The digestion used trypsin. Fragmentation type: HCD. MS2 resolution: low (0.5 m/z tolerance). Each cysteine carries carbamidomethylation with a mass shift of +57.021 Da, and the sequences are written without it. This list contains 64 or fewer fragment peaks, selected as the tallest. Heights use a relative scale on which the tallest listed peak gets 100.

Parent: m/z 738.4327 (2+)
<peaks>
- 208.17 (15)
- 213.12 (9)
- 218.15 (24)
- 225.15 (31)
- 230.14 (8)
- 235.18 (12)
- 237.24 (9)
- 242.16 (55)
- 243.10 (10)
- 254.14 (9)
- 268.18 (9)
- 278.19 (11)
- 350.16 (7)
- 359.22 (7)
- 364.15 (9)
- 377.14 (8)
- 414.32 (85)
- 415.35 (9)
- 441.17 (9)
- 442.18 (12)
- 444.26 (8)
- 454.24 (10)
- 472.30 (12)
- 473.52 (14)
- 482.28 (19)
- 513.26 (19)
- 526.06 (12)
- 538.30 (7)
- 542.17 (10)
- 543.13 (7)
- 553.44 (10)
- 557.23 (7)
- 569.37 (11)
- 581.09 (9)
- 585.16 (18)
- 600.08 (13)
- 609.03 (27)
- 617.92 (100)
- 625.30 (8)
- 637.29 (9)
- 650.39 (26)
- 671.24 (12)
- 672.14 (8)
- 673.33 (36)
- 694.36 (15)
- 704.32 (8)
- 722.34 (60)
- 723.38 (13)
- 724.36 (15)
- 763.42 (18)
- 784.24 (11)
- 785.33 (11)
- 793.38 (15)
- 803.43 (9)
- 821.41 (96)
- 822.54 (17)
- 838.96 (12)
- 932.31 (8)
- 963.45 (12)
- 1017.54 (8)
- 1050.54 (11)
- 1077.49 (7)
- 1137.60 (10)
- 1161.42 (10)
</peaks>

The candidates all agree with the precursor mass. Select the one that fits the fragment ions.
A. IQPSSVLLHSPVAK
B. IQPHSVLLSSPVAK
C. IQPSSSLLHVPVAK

The peptide is IQPSSSLLHVPVAK (C). Series b and y, matched ions: 12 for A, 6 for B and 14 for C.

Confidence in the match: high
Ion assignments:
617.92  y12 2+
414.32  y4
242.16  b2
225.15  b2-NH3
650.39  y6
218.15  y2
513.26  b5 or y5
482.28  y9 2+ or b9 2+
763.42  y7
963.45  b9
526.06  y10 2+
569.37  y11 2+
1050.54  y10
1137.60  y11
415.35  y4 isotope